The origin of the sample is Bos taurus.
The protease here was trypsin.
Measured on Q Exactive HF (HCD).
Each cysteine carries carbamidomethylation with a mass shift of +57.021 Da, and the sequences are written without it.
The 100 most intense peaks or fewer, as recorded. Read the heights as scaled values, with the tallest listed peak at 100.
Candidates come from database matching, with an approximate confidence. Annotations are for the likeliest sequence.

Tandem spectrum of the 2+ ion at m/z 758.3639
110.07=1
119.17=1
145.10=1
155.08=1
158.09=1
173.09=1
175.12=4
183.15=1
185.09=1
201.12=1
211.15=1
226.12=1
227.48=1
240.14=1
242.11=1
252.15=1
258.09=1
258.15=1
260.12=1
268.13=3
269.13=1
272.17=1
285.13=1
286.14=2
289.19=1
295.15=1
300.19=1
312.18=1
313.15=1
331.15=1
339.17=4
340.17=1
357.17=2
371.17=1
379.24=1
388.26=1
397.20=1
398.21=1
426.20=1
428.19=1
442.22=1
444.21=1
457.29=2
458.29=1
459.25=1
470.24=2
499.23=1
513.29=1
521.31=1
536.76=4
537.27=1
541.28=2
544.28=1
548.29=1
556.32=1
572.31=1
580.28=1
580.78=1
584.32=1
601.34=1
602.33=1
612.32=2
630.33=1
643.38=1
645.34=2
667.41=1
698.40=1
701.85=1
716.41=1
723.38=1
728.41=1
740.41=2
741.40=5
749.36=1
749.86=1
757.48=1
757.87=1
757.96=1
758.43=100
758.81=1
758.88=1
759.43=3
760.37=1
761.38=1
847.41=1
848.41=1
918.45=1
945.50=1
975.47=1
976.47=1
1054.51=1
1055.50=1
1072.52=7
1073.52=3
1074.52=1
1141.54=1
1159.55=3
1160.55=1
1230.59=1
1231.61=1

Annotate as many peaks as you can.
145.10 AT-CO internal, 155.08 PG internal, 158.09 y1-NH3, 173.09 AT internal, 175.12 y1, 185.09 b2, 226.12 PGA internal, 242.11 SPG internal, 258.15 a3, 260.12 TAS internal, 268.13 b3-H2O, 269.13 b3-H2O 13C, 272.17 y2, 286.14 b3, 313.15 ASPG internal, 339.17 b4-H2O, 340.17 b4-H2O 13C, 357.17 b4, 426.20 b5-H2O, 444.21 b5, 457.29 y4, 458.29 y4 13C, 536.76 y11 2+, 537.27 y11 2+ 13C, 572.31 y5, 580.28 y12 2+, 580.78 y12 2+ 13C, 749.36 precursor-H2O 2+, 749.86 precursor-H2O 2+ 13C, 760.37 y7, 761.38 y7 13C, 847.41 y8, 848.41 y8 13C, 918.45 y9, 975.47 y10, 976.47 y10 13C, 1054.51 y11-H2O, 1055.50 y11-NH3, 1072.52 y11, 1073.52 y11 13C, 1074.52 y11 13C2, 1141.54 y12-H2O, 1159.55 y12, 1160.55 y12 13C, 1230.59 y13

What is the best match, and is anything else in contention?
  (ac)-AATASPGASGMDGKPR [very strong]

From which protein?
Mitochondrial 2-oxoglutarate/malate carrier protein (SLC25A11, P22292), residues 2 to 17.

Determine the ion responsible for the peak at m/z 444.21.
What appears at m/z 444.21 is b5, namely the first 5 residues (AATAS), charge 1+.

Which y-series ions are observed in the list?
y1, y2, y4, y5, y7, y8, y9, y10, y11, y12 and y13.